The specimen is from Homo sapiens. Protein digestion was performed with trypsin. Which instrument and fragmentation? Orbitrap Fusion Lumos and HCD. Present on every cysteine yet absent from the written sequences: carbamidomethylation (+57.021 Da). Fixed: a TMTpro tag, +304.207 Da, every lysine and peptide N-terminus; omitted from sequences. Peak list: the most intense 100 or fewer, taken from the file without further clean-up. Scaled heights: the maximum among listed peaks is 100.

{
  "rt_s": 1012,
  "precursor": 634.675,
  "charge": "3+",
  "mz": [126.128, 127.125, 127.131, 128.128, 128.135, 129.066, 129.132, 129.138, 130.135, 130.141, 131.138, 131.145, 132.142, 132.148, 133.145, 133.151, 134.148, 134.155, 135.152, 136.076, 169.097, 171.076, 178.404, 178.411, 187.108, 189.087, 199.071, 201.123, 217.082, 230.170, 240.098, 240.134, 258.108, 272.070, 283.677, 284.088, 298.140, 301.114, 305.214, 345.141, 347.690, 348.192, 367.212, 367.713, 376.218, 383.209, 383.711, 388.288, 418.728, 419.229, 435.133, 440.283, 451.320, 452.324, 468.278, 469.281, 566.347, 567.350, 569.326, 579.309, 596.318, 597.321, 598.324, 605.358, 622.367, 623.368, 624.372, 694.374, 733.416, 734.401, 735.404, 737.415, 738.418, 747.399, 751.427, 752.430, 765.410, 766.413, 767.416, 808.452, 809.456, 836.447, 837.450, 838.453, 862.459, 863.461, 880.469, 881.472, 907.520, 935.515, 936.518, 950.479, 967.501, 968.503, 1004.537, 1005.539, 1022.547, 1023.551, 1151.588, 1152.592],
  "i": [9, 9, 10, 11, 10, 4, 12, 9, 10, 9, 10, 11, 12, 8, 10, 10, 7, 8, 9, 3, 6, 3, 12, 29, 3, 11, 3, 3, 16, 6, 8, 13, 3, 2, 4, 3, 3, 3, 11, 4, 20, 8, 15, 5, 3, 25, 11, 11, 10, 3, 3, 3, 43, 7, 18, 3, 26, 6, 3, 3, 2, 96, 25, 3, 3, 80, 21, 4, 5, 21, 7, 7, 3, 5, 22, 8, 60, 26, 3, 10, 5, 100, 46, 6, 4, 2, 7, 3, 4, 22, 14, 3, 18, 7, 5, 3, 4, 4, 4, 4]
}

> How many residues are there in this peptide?
12 residues.

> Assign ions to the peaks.
126.13 = reporter ion, 127.13 = reporter ion, 127.13 = reporter ion, 128.13 = reporter ion, 128.14 = reporter ion, 129.13 = reporter ion, 129.14 = reporter ion, 130.14 = reporter ion, 130.14 = reporter ion, 131.14 = reporter ion, 131.15 = reporter ion, 132.14 = reporter ion, 132.15 = reporter ion, 133.15 = reporter ion, 133.15 = reporter ion, 134.15 = reporter ion, 134.16 = reporter ion, 135.15 = reporter ion, 136.08 = Y immonium, 169.10 = int(PA), 187.11 = int(VS), 189.09 = int(SE-CO), 199.07 = int(SE-H2O), 217.08 = int(SE), 240.10 = int(EQ-H2O), 240.13 = int(PAA), 258.11 = int(EQ), 283.68 = y2^2, 298.14 = int(EPA), 301.11 = int(QGD), 305.21 = tag ion, 345.14 = int(SEQ), 367.21 = y4-H2O^2, 367.71 = y4-H2O^2 isotope, 376.22 = y4^2, 440.28 = a1, 451.32 = y1, 452.32 = y1 isotope, 468.28 = b1, 469.28 = b1 isotope, 566.35 = y2, 567.35 = y2 isotope, 569.33 = a2, 579.31 = b2-H2O, 596.32 = y9-NH3^2, 597.32 = b2, 598.32 = b2 isotope, 605.36 = y3-H2O, 623.37 = y3, 624.37 = y3 isotope, 694.37 = b3, 733.42 = y4-H2O, 734.40 = y4-NH3, 735.40 = y4-NH3 isotope, 737.42 = a4, 738.42 = a4 isotope, 747.40 = b4-H2O, 751.43 = y4, 752.43 = y4 isotope, 765.41 = b4, 766.41 = b4 isotope, 767.42 = b4 2nd isotope, 808.45 = a5, 809.46 = a5 isotope, 836.45 = b5, 837.45 = b5 isotope, 838.45 = b5 2nd isotope, 862.46 = y5-H2O, 863.46 = y5-H2O isotope, 880.47 = y5, 881.47 = y5 isotope, 907.52 = a6, 935.52 = b6, 936.52 = b6 isotope, 950.48 = y6-NH3, 967.50 = y6, 968.50 = y6 isotope, 1004.54 = b7-H2O, 1005.54 = b7-H2O isotope, 1022.55 = b7, 1023.55 = b7 isotope, 1151.59 = b8, 1152.59 = b8 isotope

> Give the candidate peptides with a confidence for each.
YEPAAVSEQGDK
P(correct): 0.99

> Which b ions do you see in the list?
b1, b2, b3, b4, b5, b6, b7 and b8.

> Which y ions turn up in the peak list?
y1, y2, y3, y4, y5 and y6.

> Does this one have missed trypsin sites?
No, none.

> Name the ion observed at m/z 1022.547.
Identity of m/z 1022.547: b7 - the first 7 residues (YEPAAVS), charge 1+.